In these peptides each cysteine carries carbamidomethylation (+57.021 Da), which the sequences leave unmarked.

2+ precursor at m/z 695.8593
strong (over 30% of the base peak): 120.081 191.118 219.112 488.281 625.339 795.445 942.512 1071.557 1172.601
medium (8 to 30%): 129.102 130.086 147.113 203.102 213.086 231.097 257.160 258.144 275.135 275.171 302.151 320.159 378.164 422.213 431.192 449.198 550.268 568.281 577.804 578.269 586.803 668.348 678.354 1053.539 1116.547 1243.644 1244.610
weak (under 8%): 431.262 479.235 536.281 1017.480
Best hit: FATEFVAHGGVQK (confident)
Modified residues: none
Formula: C64H95N17O18
Theoretical neutral mass: 1389.7041 Da
Mass error: -0.0 ppm
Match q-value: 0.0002
Measured neutral mass: 1389.704 Da
Stretches of unproven order: V6-A7
Assignments: 120.081 -> immonium F, 129.102 -> y1-H2O, 130.086 -> y1-NH3, 147.113 -> y1, 191.118 -> a2, 203.102 -> internal TE-CO, 213.086 -> internal TE-H2O, 219.112 -> b2, 231.097 -> internal TE, 257.160 -> y2-H2O, 258.144 -> y2-NH3, 275.171 -> y2, 302.151 -> b3-H2O, 320.159 -> b3, 378.164 -> internal TEF, 431.192 -> b4-H2O, 431.262 -> y4, 449.198 -> b4, 488.281 -> y5, 536.281 -> y10(2+), 577.804 -> y11-H2O(2+), 586.803 -> y11(2+), 625.339 -> y6, 795.445 -> y8, 942.512 -> y9, 1017.480 -> b10, 1053.539 -> y10-H2O, 1071.557 -> y10, 1116.547 -> b11, 1172.601 -> y11, 1243.644 -> y12, 1244.610 -> b12

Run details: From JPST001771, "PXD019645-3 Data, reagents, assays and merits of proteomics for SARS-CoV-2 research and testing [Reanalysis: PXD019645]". The sample: material: cells. Protease used: trypsin. MS instrument: Orbitrap Fusion Lumos.